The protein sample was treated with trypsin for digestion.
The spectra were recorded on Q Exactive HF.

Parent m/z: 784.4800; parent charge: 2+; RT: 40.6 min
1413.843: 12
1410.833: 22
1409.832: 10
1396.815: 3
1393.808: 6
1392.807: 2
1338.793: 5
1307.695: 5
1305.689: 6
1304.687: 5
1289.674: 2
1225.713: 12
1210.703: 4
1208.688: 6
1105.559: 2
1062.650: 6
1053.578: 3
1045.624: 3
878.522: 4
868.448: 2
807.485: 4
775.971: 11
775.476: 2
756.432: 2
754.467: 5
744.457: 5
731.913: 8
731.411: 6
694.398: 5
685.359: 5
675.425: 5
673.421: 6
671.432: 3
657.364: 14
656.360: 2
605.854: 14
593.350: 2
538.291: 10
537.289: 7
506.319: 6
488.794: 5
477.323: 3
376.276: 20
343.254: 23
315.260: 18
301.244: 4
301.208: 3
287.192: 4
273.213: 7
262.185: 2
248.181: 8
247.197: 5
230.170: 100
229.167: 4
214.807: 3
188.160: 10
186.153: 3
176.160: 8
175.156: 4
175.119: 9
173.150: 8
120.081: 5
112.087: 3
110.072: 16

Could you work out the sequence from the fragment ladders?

The precursor is at m/z 784.4800, its charge is 2+, and its neutral mass is 1566.945 Da.

The y series goes from the C-terminus, and its starting value is water plus a proton (19.018):
y1 376.276: +357.258 = K(+229.16)
y(n) 1062.650: +686.374 = an unresolved gap
y(n) 1225.713: +163.063 = Y
The whole peptide (MH+) lies 342.24 above the last y ion, matching L/I with the terminal +229.16

Here is the b series, read from the N-terminus and starting from a proton (1.007):
b1 343.254: +342.247 = L/I with the terminal +229.16
b2 506.319: +163.065 = Y
b3 593.350: +87.031 = S
b4 694.398: +101.048 = T
b5 807.485: +113.087 = L/I
b6 878.522: +71.037 = A

Between the cleavages of b 878.522 and y 376.276, by the precursor mass: 314.16 = an unresolved gap

These singly charged ions give only part of the sequence: (tmt)-LYSTLA[314.16 Da]K(tmt). L stands for leucine or isoleucine, which have the same mass.

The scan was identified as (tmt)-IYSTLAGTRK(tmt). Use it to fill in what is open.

- GTR: calculated 314.170, observed 314.16
Total: 1566.950 Da calculated, 1566.945 Da from the precursor.

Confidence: high, 90%
Assignments: {"immonium R-NH3": 112.087, "whole tag": 230.170, "a(1)": 315.260, "b(1)": 343.254, "y(1)": 376.276, "b(2)": 506.319, "b(3)": 593.350, "y(4)-NH3": 673.421, "b(4)": 694.398, "y(5)-NH3": 744.457, "precursor-H2O²⁺": 775.476, "precursor-NH3²⁺": 775.971, "b(5)": 807.485, "b(6)": 878.522, "y(8)-NH3": 1045.624, "y(8)": 1062.650, "y(9)-NH3": 1208.688, "y(9)": 1225.713}